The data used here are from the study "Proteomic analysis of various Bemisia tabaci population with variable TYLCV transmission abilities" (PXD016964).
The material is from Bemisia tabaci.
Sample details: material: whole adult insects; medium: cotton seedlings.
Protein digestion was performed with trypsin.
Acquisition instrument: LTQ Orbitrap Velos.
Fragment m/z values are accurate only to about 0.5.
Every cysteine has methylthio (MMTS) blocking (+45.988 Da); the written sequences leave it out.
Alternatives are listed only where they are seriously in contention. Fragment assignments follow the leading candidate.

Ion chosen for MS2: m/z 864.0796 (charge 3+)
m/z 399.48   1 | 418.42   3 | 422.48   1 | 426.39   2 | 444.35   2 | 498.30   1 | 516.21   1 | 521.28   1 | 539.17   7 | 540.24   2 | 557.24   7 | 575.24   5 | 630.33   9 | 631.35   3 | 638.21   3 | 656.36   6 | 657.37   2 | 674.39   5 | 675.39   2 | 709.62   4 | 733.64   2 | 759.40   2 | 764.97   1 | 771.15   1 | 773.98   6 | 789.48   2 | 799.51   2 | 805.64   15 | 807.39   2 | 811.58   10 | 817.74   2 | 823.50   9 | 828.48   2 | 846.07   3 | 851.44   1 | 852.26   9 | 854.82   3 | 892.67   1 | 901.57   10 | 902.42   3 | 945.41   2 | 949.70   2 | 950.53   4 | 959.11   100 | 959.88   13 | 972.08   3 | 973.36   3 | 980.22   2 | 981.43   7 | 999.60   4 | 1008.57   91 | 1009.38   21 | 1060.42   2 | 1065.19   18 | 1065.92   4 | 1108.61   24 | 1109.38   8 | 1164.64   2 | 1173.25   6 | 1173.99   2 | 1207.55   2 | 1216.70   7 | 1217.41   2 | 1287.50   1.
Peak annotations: 418.42 is y4; 630.33 is y6 +PD; 759.40 is y7 +E; 973.36 is y9 +LT; 709.62 is y13++; 773.98 is y14++ +E; 823.50 is y15++ +V; 901.57 is y17++ +GV; 959.11 is y18++ +N(deam); 1008.57 is y19++ +V; 1065.19 is y20++ +L; 1108.61 is y21++ +S; 1173.25 is y22++ +E; 1216.70 is y23++ +S; 811.58 is y23+++; 575.24 is b6; 674.39 is b7 +V; 999.60 is y19-H2O++; 805.64 is y23-H2O+++; 557.24 is b6-H2O; 656.36 is b7-H2O; 972.08 is b19-H2O++; 631.35 is y6 isotope; 657.37 is b7-H2O isotope; 675.39 is b7 isotope
Suggested sequence: SASESLVN(deam)GVVEGHYSLTEPDGSVR
Confidence in the match: 98%
Modifications: deamidation on N8
Molecular formula: C109H172N30O43
Theoretical neutral mass: 2589.2195 Da
Matched intensity: 72%
From protein: Cuticle protein (BEMITA_LOCUS4223, A0A9P0G4C0)